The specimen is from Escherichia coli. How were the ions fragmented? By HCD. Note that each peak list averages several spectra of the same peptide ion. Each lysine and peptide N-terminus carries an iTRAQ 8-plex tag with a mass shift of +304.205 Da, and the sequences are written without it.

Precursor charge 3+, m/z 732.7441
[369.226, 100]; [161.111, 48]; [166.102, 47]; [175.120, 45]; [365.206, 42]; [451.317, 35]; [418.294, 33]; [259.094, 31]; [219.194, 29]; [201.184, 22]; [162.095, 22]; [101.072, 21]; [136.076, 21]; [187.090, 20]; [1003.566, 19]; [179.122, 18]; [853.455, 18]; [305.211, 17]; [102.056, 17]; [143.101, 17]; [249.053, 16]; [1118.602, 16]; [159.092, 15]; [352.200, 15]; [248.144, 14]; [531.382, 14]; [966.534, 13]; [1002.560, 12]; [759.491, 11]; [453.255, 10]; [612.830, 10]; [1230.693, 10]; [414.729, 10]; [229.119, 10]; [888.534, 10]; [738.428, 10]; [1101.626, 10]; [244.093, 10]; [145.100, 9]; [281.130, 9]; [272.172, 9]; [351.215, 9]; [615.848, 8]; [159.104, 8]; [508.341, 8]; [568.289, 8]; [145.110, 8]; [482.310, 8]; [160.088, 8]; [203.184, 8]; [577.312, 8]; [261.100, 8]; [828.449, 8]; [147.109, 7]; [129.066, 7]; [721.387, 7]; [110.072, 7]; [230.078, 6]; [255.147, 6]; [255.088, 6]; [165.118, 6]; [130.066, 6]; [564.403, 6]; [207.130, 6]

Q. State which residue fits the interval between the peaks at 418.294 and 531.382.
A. Spacing 113.088 -> leucine or isoleucine (L/I), residue mass 113.084.

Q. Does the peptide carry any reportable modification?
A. No modifications to list.

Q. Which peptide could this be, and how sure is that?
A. IIDLEDNLLDQQIPPR
Confidence: secure

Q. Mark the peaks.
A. 101.072 is imm(Q), 102.056 is imm(E), 175.120 is y1+, 255.147 is y2-NH3+, 272.172 is y2+, 305.211 is cleaved tag, 351.215 is y3-H2O+, 352.200 is y3-NH3+, 369.226 is y3+, 418.294 is b1+, 482.310 is y4+, 531.382 is b2+, 738.428 is y6+, 759.491 is b4+, 853.455 is y7+, 888.534 is b5+, 966.534 is y8+, 1003.566 is b6+, 1230.693 is b8+

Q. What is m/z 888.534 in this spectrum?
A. m/z 888.534: b5+, the first 5 residues (IIDLE), charge 1+.